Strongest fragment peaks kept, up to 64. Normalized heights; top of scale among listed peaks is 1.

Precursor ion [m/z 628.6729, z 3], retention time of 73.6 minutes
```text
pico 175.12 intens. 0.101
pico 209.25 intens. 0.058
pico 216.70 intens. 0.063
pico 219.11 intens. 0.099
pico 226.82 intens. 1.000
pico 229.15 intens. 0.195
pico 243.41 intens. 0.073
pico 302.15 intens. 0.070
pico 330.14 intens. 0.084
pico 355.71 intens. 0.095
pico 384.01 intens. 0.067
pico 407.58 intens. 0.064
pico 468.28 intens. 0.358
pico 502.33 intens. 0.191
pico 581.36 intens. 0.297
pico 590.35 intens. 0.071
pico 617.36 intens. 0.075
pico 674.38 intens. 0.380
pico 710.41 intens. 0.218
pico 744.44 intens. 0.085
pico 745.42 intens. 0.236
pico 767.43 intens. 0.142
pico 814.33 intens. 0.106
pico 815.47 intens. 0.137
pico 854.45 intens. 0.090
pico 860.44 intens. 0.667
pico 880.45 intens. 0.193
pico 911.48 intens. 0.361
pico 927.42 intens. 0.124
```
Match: [+304.2071]-YLEGSGLDAGDTLIR
Confidence: 99%
Could also be: none in contention
Modified residues: a TMTpro tag on the N-terminus
Formula: C76[13C]7H135N19[15N]2O28
Theoretical neutral mass: 1882.9961 Da
Bonds covered: 12 of 14
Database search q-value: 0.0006
Marked peaks:
  860.44 y8
  674.38 y6
  911.48 b6
  468.28 b1
  581.36 b2
  745.42 y7
  710.41 b3
  502.33 y4
  767.43 b4
  175.12 y1
  854.45 b5
  617.36 y5

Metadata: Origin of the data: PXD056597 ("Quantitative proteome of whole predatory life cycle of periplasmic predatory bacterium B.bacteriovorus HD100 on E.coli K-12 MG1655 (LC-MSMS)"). This sample is of Bdellovibrio bacteriovorus HD100 origin. Sample details: strain: HD100 and K-12 MG1655; material: cell pellet; genotype: wild type; medium: Ca/HEPES buffer. Proteins were cut into peptides with trypsin. What were the spectra measured on? Orbitrap Fusion Lumos.